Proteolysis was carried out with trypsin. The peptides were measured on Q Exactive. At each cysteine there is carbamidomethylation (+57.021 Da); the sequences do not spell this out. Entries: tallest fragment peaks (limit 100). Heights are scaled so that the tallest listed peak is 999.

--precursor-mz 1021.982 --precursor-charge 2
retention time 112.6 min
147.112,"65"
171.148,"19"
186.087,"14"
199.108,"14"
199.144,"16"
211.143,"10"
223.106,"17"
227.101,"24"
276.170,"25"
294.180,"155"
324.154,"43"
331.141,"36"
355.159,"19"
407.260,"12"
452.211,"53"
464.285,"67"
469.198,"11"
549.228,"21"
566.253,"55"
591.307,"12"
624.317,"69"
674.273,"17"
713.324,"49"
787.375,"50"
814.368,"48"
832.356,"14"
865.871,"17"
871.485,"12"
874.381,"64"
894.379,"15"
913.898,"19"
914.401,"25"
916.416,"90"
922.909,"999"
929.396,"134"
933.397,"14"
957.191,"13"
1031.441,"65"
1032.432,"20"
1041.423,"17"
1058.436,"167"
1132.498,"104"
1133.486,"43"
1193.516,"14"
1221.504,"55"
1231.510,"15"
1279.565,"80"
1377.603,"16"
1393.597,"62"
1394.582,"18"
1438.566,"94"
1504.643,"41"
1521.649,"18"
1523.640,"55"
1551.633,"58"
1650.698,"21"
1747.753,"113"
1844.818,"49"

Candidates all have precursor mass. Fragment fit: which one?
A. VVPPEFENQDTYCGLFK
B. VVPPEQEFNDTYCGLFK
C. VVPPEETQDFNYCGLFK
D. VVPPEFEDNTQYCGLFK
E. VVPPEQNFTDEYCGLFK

E, VVPPEQNFTDEYCGLFK. The matched b and y ions number 14 for A, 14 for B, 13 for C, 13 for D and 18 for E.

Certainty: secure, 99%
Fragment matches: {"y_1": 147.112, "a_2": 171.148, "PE-CO internal": 199.108, "b_2": 199.144, "PE internal": 227.101, "y_2-H2O": 276.170, "y_2": 294.180, "PPE internal": 324.154, "CGL internal": 331.141, "PEQ internal": 355.159, "y_3": 407.260, "PPEQ internal": 452.211, "y_4": 464.285, "PPEQN internal": 566.253, "y_5": 624.317, "PPEQNF internal": 713.324, "y_6": 787.375, "y_14-NH3^2+": 865.871, "y_14^2+": 874.381, "y_15-H2O^2+": 913.898, "y_15-NH3^2+": 914.401, "y_7": 916.416, "y_15^2+": 922.909, "y_8": 1031.441, "y_9": 1132.498, "y_10": 1279.565, "y_11": 1393.597, "y_12-NH3": 1504.643, "y_12": 1521.649, "y_13": 1650.698, "y_14": 1747.753, "y_15": 1844.818}